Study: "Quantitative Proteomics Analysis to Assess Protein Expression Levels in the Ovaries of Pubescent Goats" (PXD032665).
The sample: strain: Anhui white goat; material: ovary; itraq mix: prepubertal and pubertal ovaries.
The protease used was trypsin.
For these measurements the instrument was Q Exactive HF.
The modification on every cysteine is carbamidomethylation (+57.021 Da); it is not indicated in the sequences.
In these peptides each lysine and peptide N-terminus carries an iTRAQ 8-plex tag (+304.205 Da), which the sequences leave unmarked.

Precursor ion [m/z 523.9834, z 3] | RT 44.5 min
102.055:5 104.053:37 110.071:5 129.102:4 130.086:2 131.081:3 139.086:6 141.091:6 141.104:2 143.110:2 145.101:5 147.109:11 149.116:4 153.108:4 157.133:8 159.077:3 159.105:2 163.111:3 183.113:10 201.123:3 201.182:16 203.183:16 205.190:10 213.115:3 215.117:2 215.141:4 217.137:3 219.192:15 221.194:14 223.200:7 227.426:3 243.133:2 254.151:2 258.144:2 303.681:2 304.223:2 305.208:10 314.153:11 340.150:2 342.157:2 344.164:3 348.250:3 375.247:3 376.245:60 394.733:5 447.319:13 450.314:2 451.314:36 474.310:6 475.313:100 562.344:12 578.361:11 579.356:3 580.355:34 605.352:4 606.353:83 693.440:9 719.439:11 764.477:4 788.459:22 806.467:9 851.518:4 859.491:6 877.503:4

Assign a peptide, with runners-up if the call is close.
{"AVMISAIEK": "99%"}

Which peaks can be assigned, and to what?
m/z 475.313: b(2)
m/z 606.353: b(3)
m/z 376.245: b(1)
m/z 104.053: imm M
m/z 451.314: y(1)
m/z 580.355: y(2)
m/z 788.459: b(5)-H2O
m/z 447.319: a(2)
m/z 562.344: y(2)-H2O
m/z 719.439: b(4)
m/z 578.361: a(3)
m/z 183.113: internal IS-H2O
m/z 305.208: whole tag
m/z 693.440: y(3)
m/z 806.467: b(5)
m/z 859.491: b(6)-H2O
m/z 102.055: imm E
m/z 877.503: b(6)
m/z 764.477: y(4)
m/z 131.081: internal SA-CO
m/z 348.250: a(1)
m/z 201.123: internal IS
m/z 159.077: internal SA
m/z 243.133: internal IE

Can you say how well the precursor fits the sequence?
The m/z should be 523.9880 in theory, so the error is -8.7 ppm.

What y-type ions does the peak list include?
y1, y2, y3 and y4.